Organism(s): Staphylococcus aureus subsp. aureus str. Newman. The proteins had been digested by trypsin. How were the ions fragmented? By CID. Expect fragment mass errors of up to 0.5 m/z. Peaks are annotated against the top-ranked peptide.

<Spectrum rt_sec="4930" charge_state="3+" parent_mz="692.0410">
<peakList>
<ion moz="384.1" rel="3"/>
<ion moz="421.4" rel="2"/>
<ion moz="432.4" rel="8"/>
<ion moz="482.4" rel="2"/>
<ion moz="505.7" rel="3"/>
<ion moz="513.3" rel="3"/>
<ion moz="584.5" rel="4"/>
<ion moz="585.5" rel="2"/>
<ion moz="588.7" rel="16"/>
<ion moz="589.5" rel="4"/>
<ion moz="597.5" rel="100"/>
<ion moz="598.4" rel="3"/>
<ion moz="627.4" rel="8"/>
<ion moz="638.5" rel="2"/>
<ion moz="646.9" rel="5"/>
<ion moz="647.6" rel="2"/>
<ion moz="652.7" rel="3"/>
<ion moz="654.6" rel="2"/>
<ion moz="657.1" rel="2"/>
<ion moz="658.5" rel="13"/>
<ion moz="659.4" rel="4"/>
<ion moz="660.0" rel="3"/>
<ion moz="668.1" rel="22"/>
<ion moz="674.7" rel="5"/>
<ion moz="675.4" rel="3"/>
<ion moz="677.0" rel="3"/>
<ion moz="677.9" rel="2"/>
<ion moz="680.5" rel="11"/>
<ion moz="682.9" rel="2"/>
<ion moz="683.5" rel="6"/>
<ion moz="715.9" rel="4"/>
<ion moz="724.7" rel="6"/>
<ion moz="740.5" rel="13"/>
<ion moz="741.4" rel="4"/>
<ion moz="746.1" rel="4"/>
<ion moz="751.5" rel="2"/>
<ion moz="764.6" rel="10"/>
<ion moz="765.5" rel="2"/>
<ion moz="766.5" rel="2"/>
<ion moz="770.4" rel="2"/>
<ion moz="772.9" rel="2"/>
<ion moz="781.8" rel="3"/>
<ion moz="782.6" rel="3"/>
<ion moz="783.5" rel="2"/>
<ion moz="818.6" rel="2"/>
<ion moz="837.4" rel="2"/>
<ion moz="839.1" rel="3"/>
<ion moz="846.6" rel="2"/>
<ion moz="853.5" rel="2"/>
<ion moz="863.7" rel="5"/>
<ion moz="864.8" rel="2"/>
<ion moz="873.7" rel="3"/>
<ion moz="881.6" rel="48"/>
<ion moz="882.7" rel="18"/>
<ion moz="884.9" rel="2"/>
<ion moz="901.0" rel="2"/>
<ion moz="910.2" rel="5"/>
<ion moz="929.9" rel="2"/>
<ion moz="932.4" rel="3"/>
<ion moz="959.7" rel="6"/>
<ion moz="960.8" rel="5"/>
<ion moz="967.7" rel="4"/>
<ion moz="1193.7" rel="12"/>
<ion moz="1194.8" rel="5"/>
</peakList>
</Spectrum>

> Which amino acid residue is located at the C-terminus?
Lysine [K].

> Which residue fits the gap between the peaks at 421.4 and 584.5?
A gap of 163.1 fits tyrosine (Y), residue mass 163.1.

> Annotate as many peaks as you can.
513.3	y4
627.4	y5 +N
740.5	y6 +I
967.7	y8 +NL
1193.7	y10 +PE
597.5	y10^2+
646.9	y11^2+ +V
746.1	y13^2+ +PT
421.4	b4
584.5	b5 +Y
881.6	b8 +PTV
668.1	b12^2+
910.2	b16^2+
764.6	b7-18
863.7	b8-18
432.4	b8-18^2+
588.7	y10-18^2+ or y10-17^2+
741.4	y6 isotope
765.5	b7-18 isotope
864.8	b8-18 isotope
882.7	b8 isotope
1194.8	y10 isotope

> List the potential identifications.
AHVIYPTVPENLINEQTK[Label:13C(6)15N(2)]
How sure: 99%

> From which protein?
S-adenosylmethionine synthase (metK, A6QHX0), residues 218 to 235.

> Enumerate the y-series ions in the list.
y4, y5, y6, y8, y10, y11 and y13.

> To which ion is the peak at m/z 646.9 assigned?
m/z 646.9 is identified as y11^2+, representing the last 11 residues (VPENLINEQTK), charge 2+.

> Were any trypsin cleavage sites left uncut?
No site was missed.